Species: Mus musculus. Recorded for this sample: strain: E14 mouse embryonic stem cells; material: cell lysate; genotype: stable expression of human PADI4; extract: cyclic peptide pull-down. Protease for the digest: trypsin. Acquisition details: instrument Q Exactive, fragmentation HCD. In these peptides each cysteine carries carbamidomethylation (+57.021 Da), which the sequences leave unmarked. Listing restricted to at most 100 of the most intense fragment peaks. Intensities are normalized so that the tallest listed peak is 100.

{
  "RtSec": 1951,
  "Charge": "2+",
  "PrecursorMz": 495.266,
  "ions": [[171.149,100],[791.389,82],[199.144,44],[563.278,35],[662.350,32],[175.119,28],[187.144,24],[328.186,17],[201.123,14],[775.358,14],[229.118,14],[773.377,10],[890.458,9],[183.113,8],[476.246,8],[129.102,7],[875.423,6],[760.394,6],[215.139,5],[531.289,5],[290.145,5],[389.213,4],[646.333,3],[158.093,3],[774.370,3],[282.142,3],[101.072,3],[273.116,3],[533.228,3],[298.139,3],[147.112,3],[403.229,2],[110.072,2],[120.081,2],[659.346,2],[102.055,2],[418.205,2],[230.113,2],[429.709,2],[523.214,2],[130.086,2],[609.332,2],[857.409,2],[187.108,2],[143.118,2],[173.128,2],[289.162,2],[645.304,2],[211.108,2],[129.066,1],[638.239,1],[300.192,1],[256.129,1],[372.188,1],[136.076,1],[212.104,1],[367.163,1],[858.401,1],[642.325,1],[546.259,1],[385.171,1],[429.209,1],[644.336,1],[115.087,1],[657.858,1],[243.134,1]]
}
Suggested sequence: VVEVSSVDR
Certainty: 99%
Modified residues: none
Molecular formula: C41H72N12O16
Calculated mass: 988.5189 Da
Matched intensity: 76%
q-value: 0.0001
Source protein: Guanine nucleotide-binding protein-like 3-like protein (Gnl3l, Q6PGG6)
Position in protein: 509-517
Residues whose order the peaks leave open: none
Ions assigned: 175.12 y1 | 290.15 y2 | 389.21 y3 | 476.25 y4 | 563.28 y5 | 282.14 y5(2+) | 662.35 y6 | 791.39 y7 | 890.46 y8 | 199.14 b2 | 328.19 b3 | 158.09 y1-NH3 | 273.12 y2-NH3 | 372.19 y3-NH3 | 230.11 y4-NH3(2+) | 644.34 y6-H2O | 773.38 y7-H2O | 774.37 y7-NH3 | 171.15 a2 | 300.19 a3 | 187.11 VS internal | 201.12 VE-CO internal | 211.11 VE-H2O internal | 229.12 VE internal | 102.06 E immonium